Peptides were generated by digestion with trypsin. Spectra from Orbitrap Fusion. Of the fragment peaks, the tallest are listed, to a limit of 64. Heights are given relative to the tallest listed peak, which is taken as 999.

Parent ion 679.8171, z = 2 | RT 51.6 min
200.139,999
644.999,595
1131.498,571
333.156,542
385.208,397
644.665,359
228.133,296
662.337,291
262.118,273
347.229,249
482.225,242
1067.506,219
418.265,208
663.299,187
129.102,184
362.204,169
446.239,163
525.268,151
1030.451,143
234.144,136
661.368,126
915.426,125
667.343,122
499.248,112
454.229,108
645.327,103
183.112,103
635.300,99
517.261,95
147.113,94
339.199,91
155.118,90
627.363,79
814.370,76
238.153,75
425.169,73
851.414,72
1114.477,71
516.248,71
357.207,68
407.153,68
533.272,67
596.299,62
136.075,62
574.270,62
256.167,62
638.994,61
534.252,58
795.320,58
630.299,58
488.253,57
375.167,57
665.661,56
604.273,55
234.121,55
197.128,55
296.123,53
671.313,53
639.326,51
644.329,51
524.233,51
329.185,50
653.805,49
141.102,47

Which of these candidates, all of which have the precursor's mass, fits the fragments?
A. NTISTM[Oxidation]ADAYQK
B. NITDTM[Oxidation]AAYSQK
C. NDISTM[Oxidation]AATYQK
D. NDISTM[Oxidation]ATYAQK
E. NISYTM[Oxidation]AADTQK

B; NITDTM[Oxidation]AAYSQK. Compare the matched b and y ions: 4 for A, 11 for B, 1 for C, 1 for D and 3 for E.

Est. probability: 0.98
Peak identities: 129.102 is y1-H2O+, 136.075 is immonium Y, 147.113 is y1+, 200.139 is a2+, 228.133 is b2+, 329.185 is b3+, 362.204 is y3+, 525.268 is y4+, 596.299 is y5+, 667.343 is y6+, 671.313 is precursor-NH3++, 814.370 is y7+, 915.426 is y8+, 1030.451 is y9+, 1067.506 is y10-CH4SO+, 1114.477 is y10-NH3+, 1131.498 is y10+